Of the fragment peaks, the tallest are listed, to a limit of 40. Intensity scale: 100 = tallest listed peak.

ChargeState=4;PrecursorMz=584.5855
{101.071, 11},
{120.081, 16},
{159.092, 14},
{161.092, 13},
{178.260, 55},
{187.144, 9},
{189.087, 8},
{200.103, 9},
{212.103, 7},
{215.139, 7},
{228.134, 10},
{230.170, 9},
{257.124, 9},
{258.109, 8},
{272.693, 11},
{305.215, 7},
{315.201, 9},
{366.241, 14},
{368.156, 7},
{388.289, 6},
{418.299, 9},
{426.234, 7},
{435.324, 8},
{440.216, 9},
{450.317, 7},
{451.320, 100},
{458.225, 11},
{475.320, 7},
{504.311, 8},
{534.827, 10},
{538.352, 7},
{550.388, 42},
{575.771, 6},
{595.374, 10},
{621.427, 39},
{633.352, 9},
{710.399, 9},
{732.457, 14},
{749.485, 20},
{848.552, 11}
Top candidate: TSSVTLQTITAQNAAVQAVK(+304.21)
Confidence: fairly high, 90%
Alternatives: none
Calculated mass: 2334.3079 Da
Precursor error: +2.1 ppm
Bond coverage: 6 of 19
From protein: MICOS complex subunit Mic60 (Immt, Q8CAQ8)
Location: 230-249
Protein's organism: Mus musculus
Order taken from the database: T1-S2, S3-A15
Assigned peaks: 451.320: y(1); 550.388: y(2); 621.427: y(3); 749.485: y(4); 732.457: y(4)-NH3; 161.092: a(2); 101.071: Imm-Q; 848.552: y(5); 458.225: b(5)-H2O; 228.134: int. VQ; 187.144: int. TL-CO; 257.124: int. NAA; 200.103: int. AQ; 189.087: b(2); 258.109: b(3)-H2O; 305.215: intact tag; 215.139: int. TL

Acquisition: Sample: Mus musculus. Protease used: trypsin. Recorded with HCD fragmentation (instrument: Orbitrap Fusion Lumos).